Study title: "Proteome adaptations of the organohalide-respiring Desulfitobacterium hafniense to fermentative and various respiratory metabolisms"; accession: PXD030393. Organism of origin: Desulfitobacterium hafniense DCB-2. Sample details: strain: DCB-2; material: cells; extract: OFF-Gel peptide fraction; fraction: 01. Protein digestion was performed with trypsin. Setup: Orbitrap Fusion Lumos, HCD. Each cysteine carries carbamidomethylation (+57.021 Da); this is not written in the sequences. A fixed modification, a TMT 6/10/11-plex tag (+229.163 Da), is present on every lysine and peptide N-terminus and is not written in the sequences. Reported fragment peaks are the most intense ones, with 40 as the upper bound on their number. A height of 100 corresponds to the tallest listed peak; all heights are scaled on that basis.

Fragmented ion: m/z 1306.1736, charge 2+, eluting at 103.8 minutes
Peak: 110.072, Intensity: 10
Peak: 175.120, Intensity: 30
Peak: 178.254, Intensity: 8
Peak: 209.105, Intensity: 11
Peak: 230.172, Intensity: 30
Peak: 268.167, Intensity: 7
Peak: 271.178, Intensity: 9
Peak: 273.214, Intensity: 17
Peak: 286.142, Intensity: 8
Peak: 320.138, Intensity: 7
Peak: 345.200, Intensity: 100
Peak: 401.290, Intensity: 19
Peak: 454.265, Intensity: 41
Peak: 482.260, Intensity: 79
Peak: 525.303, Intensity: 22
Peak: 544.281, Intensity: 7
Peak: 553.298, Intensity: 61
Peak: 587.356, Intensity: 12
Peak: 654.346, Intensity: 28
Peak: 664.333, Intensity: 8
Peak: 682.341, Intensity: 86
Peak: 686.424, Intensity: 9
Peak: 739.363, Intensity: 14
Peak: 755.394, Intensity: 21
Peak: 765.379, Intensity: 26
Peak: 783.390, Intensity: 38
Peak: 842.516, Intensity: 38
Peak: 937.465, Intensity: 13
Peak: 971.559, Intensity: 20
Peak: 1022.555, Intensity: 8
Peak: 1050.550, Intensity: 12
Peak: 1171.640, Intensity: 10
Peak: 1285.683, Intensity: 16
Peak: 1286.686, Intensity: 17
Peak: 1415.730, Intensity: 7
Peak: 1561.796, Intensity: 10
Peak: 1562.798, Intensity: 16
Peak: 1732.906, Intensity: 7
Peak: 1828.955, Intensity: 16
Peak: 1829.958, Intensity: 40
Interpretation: DHAETPGIFENAEEGVVGEIIR
Reliability: 99%
PTMs: only the fixed ones; Molecular formula: C111[13C]4H180N29[15N]O39; Theoretical neutral mass: 2610.3129 Da; Precursor error: +7.6 ppm; Share of listed intensity explained: 89%; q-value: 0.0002; Protein: Urocanate reductase (Dhaf_4309, B8FUP4); Location: 546-567; Observed mass: 2610.333 Da; Stretches of unproven order: P6-G7, F9-E10, A12-E13, G15-V16, G18-E19
Annotation: 110.07 immonium H, 175.12 y1+, 209.11 internal HA, 230.17 intact tag, 268.17 internal PGI, 271.18 y2-NH3+, 286.14 internal EGV, 345.20 b1+, 401.29 y3+, 454.27 a2+, 482.26 b2+, 525.30 a3+, 544.28 internal PGIFE, 553.30 b3+, 587.36 y5+, 654.35 a4+, 664.33 b4-H2O+, 682.34 b4+, 686.42 y6+, 755.39 a5+, 765.38 b5-H2O+, 783.39 b5+, 842.52 y8+, 937.47 b7+, 971.56 y9+, 1022.56 a8+, 1050.55 b8+, 1171.64 y11+, 1285.68 y12+, 1286.69 y12+ M+1, 1561.80 y14+, 1562.80 y14+ M+1, 1828.96 y17+